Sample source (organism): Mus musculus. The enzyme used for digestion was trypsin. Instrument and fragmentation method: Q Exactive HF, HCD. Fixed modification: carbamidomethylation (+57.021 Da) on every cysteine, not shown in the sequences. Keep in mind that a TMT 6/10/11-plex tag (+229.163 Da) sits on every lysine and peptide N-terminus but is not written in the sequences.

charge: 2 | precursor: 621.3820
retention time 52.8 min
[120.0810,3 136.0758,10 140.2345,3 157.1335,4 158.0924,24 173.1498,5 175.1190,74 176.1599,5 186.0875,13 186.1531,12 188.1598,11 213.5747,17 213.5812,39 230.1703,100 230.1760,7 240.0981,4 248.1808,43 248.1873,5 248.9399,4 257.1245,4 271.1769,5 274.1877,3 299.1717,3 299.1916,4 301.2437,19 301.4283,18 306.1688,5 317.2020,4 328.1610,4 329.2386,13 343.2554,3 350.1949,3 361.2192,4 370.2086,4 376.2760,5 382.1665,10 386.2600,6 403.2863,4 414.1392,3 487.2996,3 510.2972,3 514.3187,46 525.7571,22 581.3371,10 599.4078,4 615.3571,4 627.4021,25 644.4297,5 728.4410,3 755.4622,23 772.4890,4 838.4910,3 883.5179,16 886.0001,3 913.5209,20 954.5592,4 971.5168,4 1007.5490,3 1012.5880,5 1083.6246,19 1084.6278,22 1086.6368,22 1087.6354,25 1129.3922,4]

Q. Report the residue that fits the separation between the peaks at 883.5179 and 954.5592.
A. That is a gap of 71.0413, so it matches alanine (A) (residue mass 71.0371).

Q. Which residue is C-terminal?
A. Arginine (R)

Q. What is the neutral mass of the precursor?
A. The expression (m/z − 1.00728) × 2 evaluates to 1240.749 Da.

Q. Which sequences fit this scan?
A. VGQLQQALR - confident

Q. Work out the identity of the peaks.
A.
m/z 158.0924: y1-NH3
m/z 175.1190: y1
m/z 230.1703: whole tag
m/z 271.1769: y2-NH3
m/z 299.1717: int(GQL)
m/z 301.2437: a1
m/z 328.1610: int(QQA)
m/z 329.2386: b1
m/z 370.2086: int(QLQ)
m/z 386.2600: b2
m/z 487.2996: y4
m/z 514.3187: b3
m/z 599.4078: a4
m/z 615.3571: y5
m/z 627.4021: b4
m/z 728.4410: y6
m/z 755.4622: b5
m/z 883.5179: b6
m/z 913.5209: y8
m/z 954.5592: b7

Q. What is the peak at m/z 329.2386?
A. The ion b1 accounts for m/z 329.2386: the first residue (V), charge 1+.

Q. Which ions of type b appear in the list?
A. b1, b2, b3, b4, b5, b6 and b7.

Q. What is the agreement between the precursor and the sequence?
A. The m/z should be 621.3800 in theory, so the error is +3.2 ppm.